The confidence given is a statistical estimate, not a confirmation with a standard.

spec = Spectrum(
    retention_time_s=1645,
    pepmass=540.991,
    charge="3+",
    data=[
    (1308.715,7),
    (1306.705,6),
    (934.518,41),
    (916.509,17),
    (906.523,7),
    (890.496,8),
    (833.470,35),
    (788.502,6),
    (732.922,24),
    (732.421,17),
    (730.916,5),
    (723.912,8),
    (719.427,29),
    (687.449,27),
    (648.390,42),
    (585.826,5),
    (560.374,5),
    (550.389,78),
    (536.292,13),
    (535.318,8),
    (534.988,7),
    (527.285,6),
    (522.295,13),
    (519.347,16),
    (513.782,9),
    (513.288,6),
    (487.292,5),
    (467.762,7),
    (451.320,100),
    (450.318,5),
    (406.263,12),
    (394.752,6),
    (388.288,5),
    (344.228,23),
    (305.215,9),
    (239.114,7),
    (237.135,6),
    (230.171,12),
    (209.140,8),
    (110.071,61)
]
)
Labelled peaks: 451.320 -> y1 +K[+304.2071], 550.389 -> y2 +V, 687.449 -> y3 +H, 344.228 -> y3^2, 788.502 -> y4 +T, 394.752 -> y4^2, 487.292 -> y6^2 +AN, 406.263 -> b1 +[+304.2071]-T, 519.347 -> b2 +L, 648.390 -> b3 +E, 719.427 -> b4 +A, 833.470 -> b5 +N, 934.518 -> b6 +T, 536.292 -> b7^2 +H, 585.826 -> b8^2 +V, 916.509 -> b6-H2O, 527.285 -> b7-H2O^2, 906.523 -> a6, 534.988 -> parent-H2O^3, 535.318 -> parent-NH3^3, 209.140 -> HV-CO internal, 237.135 -> HV internal, 239.114 -> TH internal, 110.071 -> immonium H, 305.215 -> intact tag
Sequence: [+304.2071]-TLEANTHVK[+304.2071]
Certainty: almost certain
Could also be: none
Modified residues: a TMTpro tag on the N-terminus and a TMTpro tag on K9
Molecular formula: C59[13C]14H123N15[15N]4O21
Matched intensity: 81%
Cleavages seen: 8 of 8
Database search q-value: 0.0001
Observed mass: 1619.951 Da

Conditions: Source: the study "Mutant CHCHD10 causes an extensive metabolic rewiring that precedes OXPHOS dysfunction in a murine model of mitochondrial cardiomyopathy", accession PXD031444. Organism: Mus musculus. The sample: material: heart. Enzymatic digestion was performed using trypsin. Tandem mass spectra were obtained on Orbitrap Fusion Lumos by means of HCD fragmentation.